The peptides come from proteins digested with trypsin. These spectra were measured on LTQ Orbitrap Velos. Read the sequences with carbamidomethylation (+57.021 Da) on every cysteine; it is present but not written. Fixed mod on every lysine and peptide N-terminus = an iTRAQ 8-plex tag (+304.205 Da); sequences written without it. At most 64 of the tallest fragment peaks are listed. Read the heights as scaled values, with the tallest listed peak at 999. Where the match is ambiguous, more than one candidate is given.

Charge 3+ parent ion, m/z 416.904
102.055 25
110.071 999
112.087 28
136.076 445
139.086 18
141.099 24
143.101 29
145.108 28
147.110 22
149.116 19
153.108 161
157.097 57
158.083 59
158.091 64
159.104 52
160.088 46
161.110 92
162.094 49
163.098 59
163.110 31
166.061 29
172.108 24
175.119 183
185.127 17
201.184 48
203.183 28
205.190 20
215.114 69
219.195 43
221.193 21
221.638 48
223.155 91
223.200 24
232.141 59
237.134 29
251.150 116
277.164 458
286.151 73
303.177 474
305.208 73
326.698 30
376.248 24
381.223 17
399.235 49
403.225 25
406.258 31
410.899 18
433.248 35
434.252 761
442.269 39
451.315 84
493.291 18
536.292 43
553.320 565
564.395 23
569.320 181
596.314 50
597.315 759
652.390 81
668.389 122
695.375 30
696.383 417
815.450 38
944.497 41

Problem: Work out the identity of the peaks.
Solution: y(1) +R (175.12), y(2) +G (232.14), y(3) +A (303.18), y(5) +HL (553.32), y(5)^2+ (277.16), y(6) +V (652.39), y(6)^2+ (326.70), y(7) +Y (815.45), b(1) +E (434.25), b(2) +Y (597.32), b(3) +V (696.38), y(1)-NH3 (158.09), y(2)-NH3 (215.11), y(3)-NH3 (286.15), y(4)-NH3 (399.24), y(5)-NH3 (536.29), a(1) (406.26), a(2) (569.32), a(3) (668.39), precursor-H2O^3+ (410.90), internal LA (185.13), internal HL-CO (223.16), internal VH (237.13), internal HL (251.15), imm E (102.06), imm H (110.07), imm R-NH3 (112.09), imm Y (136.08)

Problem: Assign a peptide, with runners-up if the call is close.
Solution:
#1 EYVHLAGR (prob. 99%)

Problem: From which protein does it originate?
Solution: ATP-dependent RNA helicase (PHATRDRAFT_43245, B7FR43), residues 1270 to 1277.

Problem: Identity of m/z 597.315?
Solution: Ion: b(2). m/z: 597.315. Corresponds to the first 2 residues (EY), charge 1+.